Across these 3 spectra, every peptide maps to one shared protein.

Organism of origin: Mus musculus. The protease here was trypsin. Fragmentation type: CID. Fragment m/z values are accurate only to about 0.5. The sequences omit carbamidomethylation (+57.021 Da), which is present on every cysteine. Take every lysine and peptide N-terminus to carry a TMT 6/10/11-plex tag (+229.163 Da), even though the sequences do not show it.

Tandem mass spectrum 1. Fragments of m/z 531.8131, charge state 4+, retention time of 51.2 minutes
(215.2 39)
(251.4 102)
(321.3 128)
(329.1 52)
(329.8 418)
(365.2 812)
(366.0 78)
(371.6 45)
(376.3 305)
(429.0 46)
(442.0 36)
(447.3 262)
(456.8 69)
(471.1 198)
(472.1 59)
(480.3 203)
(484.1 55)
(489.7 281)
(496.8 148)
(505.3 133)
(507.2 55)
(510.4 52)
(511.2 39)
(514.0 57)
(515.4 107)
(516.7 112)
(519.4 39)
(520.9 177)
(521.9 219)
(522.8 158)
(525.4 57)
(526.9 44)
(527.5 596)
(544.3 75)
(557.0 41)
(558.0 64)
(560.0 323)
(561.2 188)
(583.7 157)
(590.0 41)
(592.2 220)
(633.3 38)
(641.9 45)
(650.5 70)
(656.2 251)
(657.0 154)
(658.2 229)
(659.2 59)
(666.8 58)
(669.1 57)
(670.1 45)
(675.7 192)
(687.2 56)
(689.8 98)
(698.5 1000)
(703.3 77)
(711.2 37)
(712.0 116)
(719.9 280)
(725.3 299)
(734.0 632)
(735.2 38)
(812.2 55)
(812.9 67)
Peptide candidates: {"RDLDINRPGTVPNAK": "99%"}
Marked peaks: 251.4 [b2++] | 329.8 [y4++] | 365.2 [b4++] | 376.3 [y1] | 447.3 [y2] | 489.7 [b11+++] | 527.5 [parent-H2O++++] | 544.3 [y3-NH3] | 557.0 [b7++] | 560.0 [b13+++] | 641.9 [y10++] | 658.2 [y4] | 659.2 [y4 isotope] | 698.5 [y11++] | 734.0 [b11++]

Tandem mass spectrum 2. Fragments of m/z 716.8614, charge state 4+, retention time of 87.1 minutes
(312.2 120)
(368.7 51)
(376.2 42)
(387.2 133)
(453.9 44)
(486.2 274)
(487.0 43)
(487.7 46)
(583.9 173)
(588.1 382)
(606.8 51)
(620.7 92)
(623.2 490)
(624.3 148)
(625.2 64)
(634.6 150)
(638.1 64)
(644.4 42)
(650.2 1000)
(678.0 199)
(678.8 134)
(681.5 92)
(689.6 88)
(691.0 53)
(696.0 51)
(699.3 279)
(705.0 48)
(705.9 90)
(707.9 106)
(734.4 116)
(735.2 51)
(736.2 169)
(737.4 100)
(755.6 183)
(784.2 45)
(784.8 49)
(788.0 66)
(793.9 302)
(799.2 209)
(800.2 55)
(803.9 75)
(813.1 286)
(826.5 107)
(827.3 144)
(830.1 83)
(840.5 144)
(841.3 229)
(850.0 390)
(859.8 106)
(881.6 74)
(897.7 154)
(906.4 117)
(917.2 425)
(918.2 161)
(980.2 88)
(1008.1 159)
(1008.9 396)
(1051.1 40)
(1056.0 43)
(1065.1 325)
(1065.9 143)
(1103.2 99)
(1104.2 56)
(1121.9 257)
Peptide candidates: {"PECWDGEHDIETPYGLLHVVIR": "99%"}
Marked peaks: 312.2 [y5++] | 368.7 [y6++] | 387.2 [y3] | 486.2 [y4] | 487.0 [y4 isotope] | 583.9 [y10++] | 588.1 [a3] | 620.7 [b8++] | 623.2 [y5] | 624.3 [y5 isotope] | 634.6 [y11++] | 650.2 [y17+++] | 678.0 [b9++] | 699.3 [y12++] | 736.2 [y6] | 755.6 [y13++] | 784.2 [b4-H2O] | 793.9 [b18+++] | 799.2 [b11++] | 813.1 [y14++] | 850.0 [b12++] | 859.8 [b20+++] | 881.6 [y15++] | 906.4 [y8] | 917.2 [b5] | 918.2 [b5 isotope] | 1008.9 [b15++] | 1065.1 [b16++] | 1103.2 [b7] | 1104.2 [b7 isotope] | 1121.9 [b17++]

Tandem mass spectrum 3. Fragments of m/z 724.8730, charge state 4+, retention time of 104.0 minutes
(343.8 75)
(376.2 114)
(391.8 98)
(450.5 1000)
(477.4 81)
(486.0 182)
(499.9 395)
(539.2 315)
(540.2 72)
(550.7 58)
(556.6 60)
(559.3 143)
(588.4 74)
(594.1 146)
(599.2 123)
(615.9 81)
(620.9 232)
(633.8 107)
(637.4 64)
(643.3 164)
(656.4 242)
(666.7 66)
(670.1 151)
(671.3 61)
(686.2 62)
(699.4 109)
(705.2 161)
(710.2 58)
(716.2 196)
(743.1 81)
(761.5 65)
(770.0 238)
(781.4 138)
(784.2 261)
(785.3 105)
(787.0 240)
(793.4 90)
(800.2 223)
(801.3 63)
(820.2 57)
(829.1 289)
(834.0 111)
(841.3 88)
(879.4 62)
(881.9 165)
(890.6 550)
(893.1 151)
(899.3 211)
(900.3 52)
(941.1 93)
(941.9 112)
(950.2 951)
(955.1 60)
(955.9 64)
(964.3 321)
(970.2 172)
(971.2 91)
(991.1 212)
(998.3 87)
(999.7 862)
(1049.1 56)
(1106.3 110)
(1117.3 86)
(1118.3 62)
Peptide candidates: {"QQISNVVNQANLQLFWNMYNSR": "99%"}
Marked peaks: 376.2 [y3] | 486.0 [b2] | 499.9 [b7++] | 539.2 [y4] | 540.2 [y4 isotope] | 559.3 [y8++] | 599.2 [b3] | 615.9 [y9++] | 670.1 [y5] | 671.3 [y5 isotope] | 686.2 [b4] | 770.0 [b12++] | 784.2 [y6] | 785.3 [y6 isotope] | 793.4 [y12++] | 800.2 [b5] | 801.3 [b5 isotope] | 829.1 [y13++] | 834.0 [b13++] | 890.6 [b14++] | 893.1 [y14++] | 899.3 [b6] | 900.3 [b6 isotope] | 950.2 [y15++] | 955.1 [b15-H2O++] | 964.3 [b15++] | 970.2 [y7] | 971.2 [y7 isotope] | 998.3 [b7] | 999.7 [y16++] | 1049.1 [y17++] | 1106.3 [y18++] | 1117.3 [y8] | 1118.3 [y8 isotope]

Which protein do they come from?
Protein NDRG4 (Ndrg4, Q8BTG7).

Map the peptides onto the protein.
PECWDGEHDIETPYGLLHVVIR (2-23), QQISNVVNQANLQLFWNMYNSR (187-208), RDLDINRPGTVPNAK (209-223).

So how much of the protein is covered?
Out of 352 residues, 59; that is 17%.